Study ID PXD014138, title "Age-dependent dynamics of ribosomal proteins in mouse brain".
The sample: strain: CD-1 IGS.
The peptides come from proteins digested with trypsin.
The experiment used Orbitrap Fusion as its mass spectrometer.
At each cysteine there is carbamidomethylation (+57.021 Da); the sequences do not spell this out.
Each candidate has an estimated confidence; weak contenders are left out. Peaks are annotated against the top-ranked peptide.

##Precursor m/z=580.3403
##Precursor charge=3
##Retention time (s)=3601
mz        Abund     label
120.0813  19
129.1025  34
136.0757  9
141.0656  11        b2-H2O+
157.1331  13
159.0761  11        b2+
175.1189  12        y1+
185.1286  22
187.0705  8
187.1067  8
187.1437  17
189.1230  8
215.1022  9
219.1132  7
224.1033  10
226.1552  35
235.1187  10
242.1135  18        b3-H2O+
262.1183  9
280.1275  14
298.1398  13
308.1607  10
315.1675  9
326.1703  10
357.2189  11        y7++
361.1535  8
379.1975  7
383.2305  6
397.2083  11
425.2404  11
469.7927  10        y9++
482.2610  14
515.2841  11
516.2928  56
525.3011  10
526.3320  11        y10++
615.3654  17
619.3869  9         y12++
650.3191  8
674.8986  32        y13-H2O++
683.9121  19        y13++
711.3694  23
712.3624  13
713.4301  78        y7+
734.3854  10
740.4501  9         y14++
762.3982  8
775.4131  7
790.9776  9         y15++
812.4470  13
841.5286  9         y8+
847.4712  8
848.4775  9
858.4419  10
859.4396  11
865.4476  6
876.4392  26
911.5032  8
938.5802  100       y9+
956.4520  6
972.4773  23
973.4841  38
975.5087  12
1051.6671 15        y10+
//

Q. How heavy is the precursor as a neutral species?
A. 1737.999 Da, obtained as 3 × (m/z − 1.00728).

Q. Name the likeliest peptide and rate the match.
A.
* GTTIT[Formyl]SVLPKPALVASR (85%)
* GTTITS[Formyl]VLPKPALVASR (5%)
Too few site-determining ions to place the modification firmly.

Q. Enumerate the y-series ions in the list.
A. y1, y7, y8, y9, y10, y12, y13, y14 and y15.

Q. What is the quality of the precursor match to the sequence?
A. We calculate m/z 580.3402, so the error is +0.1 ppm.

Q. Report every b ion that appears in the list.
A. b2.